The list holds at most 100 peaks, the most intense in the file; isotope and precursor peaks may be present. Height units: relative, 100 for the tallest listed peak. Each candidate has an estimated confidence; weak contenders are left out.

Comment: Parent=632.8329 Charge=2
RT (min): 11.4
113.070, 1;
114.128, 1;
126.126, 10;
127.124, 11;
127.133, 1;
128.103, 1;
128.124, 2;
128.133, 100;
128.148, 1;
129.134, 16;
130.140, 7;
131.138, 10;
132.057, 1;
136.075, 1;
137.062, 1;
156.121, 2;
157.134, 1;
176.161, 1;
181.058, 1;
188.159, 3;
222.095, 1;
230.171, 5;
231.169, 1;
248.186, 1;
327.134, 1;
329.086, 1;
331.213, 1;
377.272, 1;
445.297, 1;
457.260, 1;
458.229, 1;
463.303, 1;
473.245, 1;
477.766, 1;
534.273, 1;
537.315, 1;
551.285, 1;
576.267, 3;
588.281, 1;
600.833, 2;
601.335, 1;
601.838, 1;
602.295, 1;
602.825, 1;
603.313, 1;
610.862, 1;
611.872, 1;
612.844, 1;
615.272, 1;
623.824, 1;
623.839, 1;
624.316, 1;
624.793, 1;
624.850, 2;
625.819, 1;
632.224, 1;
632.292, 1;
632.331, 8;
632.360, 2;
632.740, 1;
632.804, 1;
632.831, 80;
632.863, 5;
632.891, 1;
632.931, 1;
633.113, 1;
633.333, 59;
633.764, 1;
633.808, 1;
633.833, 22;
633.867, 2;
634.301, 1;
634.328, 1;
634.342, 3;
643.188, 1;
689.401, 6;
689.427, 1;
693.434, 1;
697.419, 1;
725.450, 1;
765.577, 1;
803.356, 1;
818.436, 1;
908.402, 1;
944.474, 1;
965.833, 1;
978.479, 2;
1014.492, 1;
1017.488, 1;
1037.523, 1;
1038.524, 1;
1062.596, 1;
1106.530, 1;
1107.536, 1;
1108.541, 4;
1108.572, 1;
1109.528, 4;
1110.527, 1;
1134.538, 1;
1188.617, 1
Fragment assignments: 463.30 y2 | 689.40 y4 | 818.44 y5 | 978.48 y6 | 576.27 b3 | 445.30 y2-H2O | 623.82 parent-H2O++ | 624.32 parent-NH3++ | 632.83 parent++ | 230.17 tag ion | 126.13 tag reporter | 127.12 tag reporter | 127.13 tag reporter | 128.12 tag reporter | 128.13 tag reporter | 129.13 tag reporter | 130.14 tag reporter | 131.14 tag reporter
Best match: [+229.1629]-GC[+57.0215]EPESK[+229.1629]
Assignment confidence: 80%
Other contenders: something else [20%]

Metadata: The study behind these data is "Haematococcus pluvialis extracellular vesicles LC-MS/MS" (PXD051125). Sample conditions: organism: Haematococcus pluvialis; material: extracellular vesicles from culture medium; treatment: high light (350 µmol/m2/s) and sodium acetate (45 mM) stress; extract: exosome protein extraction kit, tryptic peptides; method: TMT labelling, HPLC fractionation, LC-MS/MS. The proteins underwent trypsin digestion.